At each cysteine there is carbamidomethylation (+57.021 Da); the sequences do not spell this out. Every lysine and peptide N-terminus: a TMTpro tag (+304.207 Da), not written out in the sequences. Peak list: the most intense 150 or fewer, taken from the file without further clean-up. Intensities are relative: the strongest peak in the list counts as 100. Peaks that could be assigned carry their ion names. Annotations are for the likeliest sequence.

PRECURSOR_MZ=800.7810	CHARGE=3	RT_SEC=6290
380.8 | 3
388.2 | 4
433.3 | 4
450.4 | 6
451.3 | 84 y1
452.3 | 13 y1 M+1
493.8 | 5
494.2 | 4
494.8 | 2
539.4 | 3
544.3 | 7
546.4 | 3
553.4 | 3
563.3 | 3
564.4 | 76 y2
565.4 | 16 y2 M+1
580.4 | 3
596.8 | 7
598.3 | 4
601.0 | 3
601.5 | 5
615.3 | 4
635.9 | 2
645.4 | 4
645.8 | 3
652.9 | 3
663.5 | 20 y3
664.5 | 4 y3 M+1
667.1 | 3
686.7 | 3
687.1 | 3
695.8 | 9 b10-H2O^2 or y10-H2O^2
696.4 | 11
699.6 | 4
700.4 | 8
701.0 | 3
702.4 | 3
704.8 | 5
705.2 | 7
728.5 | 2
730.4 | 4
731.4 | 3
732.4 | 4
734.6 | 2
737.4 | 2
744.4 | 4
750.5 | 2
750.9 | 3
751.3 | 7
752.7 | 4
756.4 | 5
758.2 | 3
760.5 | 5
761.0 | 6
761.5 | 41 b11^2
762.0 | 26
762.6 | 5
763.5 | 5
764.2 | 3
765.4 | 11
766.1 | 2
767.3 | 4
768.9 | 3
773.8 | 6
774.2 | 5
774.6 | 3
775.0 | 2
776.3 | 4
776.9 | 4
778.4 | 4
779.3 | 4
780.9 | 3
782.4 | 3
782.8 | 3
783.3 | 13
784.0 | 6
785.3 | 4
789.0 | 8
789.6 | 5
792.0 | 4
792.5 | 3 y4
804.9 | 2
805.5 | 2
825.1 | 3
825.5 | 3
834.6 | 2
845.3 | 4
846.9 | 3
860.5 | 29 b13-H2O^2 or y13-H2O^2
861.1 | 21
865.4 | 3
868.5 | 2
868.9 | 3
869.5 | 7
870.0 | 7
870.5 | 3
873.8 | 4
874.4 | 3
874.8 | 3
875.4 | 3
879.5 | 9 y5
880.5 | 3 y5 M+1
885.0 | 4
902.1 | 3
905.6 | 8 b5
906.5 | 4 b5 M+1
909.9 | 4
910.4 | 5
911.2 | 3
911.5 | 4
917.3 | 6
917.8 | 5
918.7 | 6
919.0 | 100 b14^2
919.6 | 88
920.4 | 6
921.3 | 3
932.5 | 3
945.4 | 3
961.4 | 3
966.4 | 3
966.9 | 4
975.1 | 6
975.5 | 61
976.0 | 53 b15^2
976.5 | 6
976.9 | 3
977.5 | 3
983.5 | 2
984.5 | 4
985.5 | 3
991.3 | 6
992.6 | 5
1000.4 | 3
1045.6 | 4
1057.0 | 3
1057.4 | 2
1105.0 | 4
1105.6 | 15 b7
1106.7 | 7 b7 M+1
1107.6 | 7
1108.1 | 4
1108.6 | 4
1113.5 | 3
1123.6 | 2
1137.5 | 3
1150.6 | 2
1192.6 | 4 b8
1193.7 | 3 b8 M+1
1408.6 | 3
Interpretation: QTELESLSSELSEVLK
P(correct): 0.99
Error: -3.4 ppm
Bond coverage: 8 of 15
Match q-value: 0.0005
Protein match: Golgin subfamily A member 4 (GOLGA4, Q13439)
Residues: 683-698
Observed mass: 2399.321 Da

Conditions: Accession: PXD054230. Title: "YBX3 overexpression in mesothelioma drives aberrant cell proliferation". Species of origin: Homo sapiens. Conditions of this sample: material: cultured cells; mixed conditions: mesothelioma patient-derived cell lines 7T, 8T, 13T and healthy primary control cells. Enzymatic digestion was performed using trypsin. MS2 spectra: CID, acquired on Orbitrap Fusion Lumos. Fragment m/z values are accurate only to about 0.5.